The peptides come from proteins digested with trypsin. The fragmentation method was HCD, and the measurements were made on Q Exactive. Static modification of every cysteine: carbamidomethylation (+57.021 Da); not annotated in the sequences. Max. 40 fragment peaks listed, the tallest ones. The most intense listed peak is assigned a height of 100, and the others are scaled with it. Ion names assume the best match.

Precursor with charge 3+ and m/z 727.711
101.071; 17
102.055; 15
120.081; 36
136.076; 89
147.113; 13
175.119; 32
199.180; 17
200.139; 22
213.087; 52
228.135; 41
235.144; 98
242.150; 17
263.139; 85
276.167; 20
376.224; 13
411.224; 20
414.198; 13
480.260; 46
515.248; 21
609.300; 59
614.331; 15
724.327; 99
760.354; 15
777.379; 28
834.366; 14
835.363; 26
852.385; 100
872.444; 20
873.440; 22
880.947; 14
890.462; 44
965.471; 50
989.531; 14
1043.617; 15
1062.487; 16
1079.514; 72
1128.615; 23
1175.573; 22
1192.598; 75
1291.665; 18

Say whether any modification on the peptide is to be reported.
No modification to report.

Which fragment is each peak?
852.39 = y7, 724.33 = y6, 235.14 = a2, 136.08 = imm Y, 263.14 = b2, 1192.60 = y10, 1079.51 = y9, 609.30 = y5, 965.47 = y8, 480.26 = y4, 890.46 = b8, 228.14 = internal NL, 120.08 = imm F, 175.12 = y1, 777.38 = b7, 835.36 = y7-NH3, 873.44 = b8-NH3, 200.14 = internal NL-CO, 1175.57 = y10-NH3, 276.17 = y2, 1291.67 = y11, 101.07 = imm Q, 242.15 = internal LQ, 1062.49 = y9-NH3, 760.35 = b7-NH3, 102.06 = imm E, 989.53 = b9, 376.22 = b3, 414.20 = internal ADNL

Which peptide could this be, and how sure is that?
- VYLTADNLVLNLQDEGFTR (prob. 99%)